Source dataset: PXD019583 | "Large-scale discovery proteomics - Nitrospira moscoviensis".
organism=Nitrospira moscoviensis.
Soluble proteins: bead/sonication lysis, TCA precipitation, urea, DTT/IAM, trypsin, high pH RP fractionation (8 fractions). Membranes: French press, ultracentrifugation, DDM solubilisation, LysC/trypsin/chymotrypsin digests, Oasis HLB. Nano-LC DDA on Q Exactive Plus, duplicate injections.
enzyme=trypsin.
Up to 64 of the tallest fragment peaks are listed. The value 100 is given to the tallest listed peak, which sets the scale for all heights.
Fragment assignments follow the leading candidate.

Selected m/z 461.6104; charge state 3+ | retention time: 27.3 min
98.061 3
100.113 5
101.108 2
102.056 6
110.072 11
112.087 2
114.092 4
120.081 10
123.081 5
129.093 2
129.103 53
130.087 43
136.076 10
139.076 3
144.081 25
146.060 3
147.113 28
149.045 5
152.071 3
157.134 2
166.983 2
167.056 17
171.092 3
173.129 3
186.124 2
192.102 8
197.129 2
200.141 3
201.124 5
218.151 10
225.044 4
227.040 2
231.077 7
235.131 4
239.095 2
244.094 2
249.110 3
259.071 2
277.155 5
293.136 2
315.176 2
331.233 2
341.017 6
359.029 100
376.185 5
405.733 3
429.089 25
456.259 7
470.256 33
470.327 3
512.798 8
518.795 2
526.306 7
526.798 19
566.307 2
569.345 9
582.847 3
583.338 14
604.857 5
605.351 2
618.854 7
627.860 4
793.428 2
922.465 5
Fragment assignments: 147.113 is y1; 218.151 is y2; 331.233 is y3; 583.338 is b4; 405.733 is b6++; 470.256 is b7++; 526.798 is b8++; 618.854 is b10++; 129.103 is y1-H2O; 130.087 is y1-NH3; 200.141 is y2-H2O; 201.124 is y2-NH3; 566.307 is b4-NH3; 793.428 is b6-NH3; 114.092 is a1; 101.108 is imm. K; 102.056 is imm. E; 112.087 is imm. R-NH3
Possible identities:
#1 (+27.99)-IRERLNEILAK (70%)